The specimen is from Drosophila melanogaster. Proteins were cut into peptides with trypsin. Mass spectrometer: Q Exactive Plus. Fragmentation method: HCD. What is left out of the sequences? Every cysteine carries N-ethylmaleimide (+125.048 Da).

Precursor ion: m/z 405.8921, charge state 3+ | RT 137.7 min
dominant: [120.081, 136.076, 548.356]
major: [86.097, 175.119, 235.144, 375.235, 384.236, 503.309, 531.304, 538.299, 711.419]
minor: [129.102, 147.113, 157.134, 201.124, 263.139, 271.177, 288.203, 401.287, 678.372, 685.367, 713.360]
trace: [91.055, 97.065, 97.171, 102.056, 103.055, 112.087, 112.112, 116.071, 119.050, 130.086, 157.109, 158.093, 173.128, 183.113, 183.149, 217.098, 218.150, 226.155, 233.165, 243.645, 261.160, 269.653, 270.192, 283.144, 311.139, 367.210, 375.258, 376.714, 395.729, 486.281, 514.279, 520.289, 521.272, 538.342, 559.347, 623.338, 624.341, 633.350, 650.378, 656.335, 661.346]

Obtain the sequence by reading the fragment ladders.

The precursor is at m/z 405.8921, its charge is 3+, and its neutral mass is 1214.654 Da.

y series from the C-terminal end, starting value H2O + H+ (19.018):
y1 175.119: +156.101 = R
y2 288.203: +113.084 = L/I
y3 375.235: +87.032 = S
y4 538.299: +163.064 = Y
y5 685.367: +147.068 = F
From the end of the y ladder to the whole peptide (MH+): 530.29 = an unresolved gap

b ions, from the N-terminus, starting at a proton (1.007):
b2 270.192: +269.185 = possibly L/I + R (order not shown)
b3 384.236: +114.044 = N
b4 531.304: +147.068 = F
b5 678.372: +147.068 = F

Combined: [269.185]NFFYSLR. These steps give only the mass of each gap. L is written for L/I.

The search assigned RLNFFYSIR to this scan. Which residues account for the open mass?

269.185 = RL (calculated 269.185)
Its calculated mass is 1214.656 Da, and the precursor gives 1214.654.

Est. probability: 0.99
Fragment matches: L/I immonium (86.097); R-NH3 immonium (112.087); F immonium (120.081); Y immonium (136.076); y1-H2O (157.109); y1-NH3 (158.093); int. SI-CO (173.128); y1 (175.119); int. SI-H2O (183.113); int. SI (201.124); y4 2+ (269.653); b2 (270.192); y2-NH3 (271.177); int. FY-CO (283.144); y2 (288.203); int. FY (311.139); b3-NH3 (367.210); y3 (375.235); b3 (384.236); a4 (503.309); b4-NH3 (514.279); y4-H2O (520.289); b4 (531.304); y4 (538.299); a5 (650.378); b5-NH3 (661.346); b5 (678.372); y5 (685.367)